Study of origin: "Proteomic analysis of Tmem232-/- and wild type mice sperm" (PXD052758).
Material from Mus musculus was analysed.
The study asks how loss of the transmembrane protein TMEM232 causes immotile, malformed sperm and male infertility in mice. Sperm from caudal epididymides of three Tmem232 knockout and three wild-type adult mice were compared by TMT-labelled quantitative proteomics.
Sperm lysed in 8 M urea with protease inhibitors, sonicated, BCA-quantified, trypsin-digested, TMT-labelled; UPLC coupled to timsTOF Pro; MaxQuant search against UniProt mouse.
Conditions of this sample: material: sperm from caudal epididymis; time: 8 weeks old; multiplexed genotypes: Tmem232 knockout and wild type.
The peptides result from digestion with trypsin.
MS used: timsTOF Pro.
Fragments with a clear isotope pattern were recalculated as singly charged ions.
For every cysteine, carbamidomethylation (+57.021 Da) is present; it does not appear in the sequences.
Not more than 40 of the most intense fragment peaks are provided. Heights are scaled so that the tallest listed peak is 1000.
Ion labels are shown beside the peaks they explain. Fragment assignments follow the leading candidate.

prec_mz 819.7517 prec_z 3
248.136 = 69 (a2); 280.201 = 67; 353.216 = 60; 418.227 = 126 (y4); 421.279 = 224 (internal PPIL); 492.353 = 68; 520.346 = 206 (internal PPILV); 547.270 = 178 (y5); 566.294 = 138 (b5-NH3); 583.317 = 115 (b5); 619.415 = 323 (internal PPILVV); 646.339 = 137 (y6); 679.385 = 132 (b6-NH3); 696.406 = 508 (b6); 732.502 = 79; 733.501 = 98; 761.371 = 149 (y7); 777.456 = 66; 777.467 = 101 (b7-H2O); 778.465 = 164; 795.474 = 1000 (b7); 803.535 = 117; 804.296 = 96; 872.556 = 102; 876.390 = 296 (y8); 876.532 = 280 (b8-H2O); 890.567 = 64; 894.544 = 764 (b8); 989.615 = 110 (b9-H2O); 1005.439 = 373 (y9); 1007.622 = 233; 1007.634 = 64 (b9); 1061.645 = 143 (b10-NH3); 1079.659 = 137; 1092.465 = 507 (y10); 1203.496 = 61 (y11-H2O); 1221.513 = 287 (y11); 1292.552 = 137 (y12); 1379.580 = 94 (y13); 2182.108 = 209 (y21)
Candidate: QFPPILVVLASAESEDDVEEAAK
Match confidence: 0.99
Modifications: none
Observed mass: 2456.233 Da
Order not shown by the fragments: Q1-F2, P3-I5, E20-K23